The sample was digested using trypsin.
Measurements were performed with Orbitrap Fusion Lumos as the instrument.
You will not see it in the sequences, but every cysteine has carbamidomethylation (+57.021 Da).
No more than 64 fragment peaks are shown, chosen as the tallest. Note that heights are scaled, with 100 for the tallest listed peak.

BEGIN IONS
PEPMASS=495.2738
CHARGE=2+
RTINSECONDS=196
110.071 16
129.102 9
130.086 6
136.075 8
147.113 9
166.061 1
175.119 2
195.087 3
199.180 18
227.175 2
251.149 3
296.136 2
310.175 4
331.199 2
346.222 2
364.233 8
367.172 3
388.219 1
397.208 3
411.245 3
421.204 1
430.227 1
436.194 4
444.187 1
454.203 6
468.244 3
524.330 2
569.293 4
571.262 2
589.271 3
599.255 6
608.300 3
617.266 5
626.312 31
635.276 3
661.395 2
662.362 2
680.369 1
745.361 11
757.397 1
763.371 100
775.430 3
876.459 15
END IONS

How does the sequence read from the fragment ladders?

For precursor m/z 495.2738 and charge 2+: neutral mass 988.533 Da.

Start at 19.018 (water plus a proton) and follow the y series from the C-terminus:
y1 147.113: +128.095 = K
y2 310.175: +163.062 = Y
y3 397.208: +87.033 = S
y4 468.244: +71.036 = A
y5 569.293: +101.049 = T
y6 626.312: +57.019 = G
y7 763.371: +137.059 = H
y8 876.459: +113.088 = L/I
The gap from the last y ion to the whole peptide (MH+) is 113.08, which corresponds to L/I

b ladder, starting at 1.007 for a proton, read from the N-terminus:
b2 227.175: +226.168 = a mass that would fit L/I + L/I
b3 364.233: +137.058 = H
b? 680.369: +316.136 = perhaps C(+57.02) + R (order unknown)
Step from the last b ion to MH+ less water: 291.16 = perhaps K + Y (order unknown)

The peptide IIHGTASYK is the match, with a theoretical mass of 988.534 Da. Caveat: nothing in these steps tells L from I.

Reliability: high
Peak labels: 147.113 -> y1, 310.175 -> y2, 397.208 -> y3, 468.244 -> y4, 569.293 -> y5, 626.312 -> y6, 763.371 -> y7, 876.459 -> y8, 227.175 -> b2, 364.233 -> b3, 680.369 -> b7, 129.102 -> y1-H2O, 130.086 -> y1-NH3, 608.300 -> y6-H2O, 745.361 -> y7-H2O, 346.222 -> b3-H2O, 662.362 -> b7-H2O, 199.180 -> a2, 195.087 -> int HG, 251.149 -> int IH, 296.136 -> int HGT, 367.172 -> int HGTA, 110.071 -> immonium H, 136.075 -> immonium Y